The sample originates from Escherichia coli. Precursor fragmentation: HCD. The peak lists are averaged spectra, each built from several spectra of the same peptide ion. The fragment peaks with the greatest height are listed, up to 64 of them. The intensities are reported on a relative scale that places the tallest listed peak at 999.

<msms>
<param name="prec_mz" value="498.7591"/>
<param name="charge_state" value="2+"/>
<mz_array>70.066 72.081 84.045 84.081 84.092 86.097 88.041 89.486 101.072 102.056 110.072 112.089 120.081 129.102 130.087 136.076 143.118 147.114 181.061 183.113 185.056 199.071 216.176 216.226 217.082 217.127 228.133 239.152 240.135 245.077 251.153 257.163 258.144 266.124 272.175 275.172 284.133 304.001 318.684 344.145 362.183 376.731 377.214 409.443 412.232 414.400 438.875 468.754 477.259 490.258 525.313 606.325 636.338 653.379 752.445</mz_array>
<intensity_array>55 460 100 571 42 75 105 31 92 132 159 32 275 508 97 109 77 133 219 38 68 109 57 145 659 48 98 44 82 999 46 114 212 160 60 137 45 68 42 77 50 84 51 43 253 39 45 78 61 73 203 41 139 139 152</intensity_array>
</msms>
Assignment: DEVQLHQK
Confidence in the match: very strong
Not ruled out: none close
Formula: C42H69N13O15
Theoretical neutral mass: 995.5036 Da
Explained intensity: 75%
Protein match: LPS-assembly protein LptD (lptD, P31554)
Order taken from the database: D1-E2
Annotation: imm V (72.081), imm E-H2O (84.045), imm K-NH3 (84.081), imm L/I (86.097), a1 (88.041), imm Q (101.072), imm E (102.056), imm H (110.072), y1-H2O (129.102), y1-NH3 (130.087), y1 (147.114), a2 (217.082), int. VQ (228.133), b2 (245.077), int. LH (251.153), y2-H2O (257.163), y2-NH3 (258.144), int. HQ (266.124), y2 (275.172), y5-NH3 2+ (318.684), b3 (344.145), y6 2+ (376.731), y3 (412.232), prec-NH3 2+ (490.258), y4 (525.313), y5-NH3 (636.338), y5 (653.379), y6 (752.445)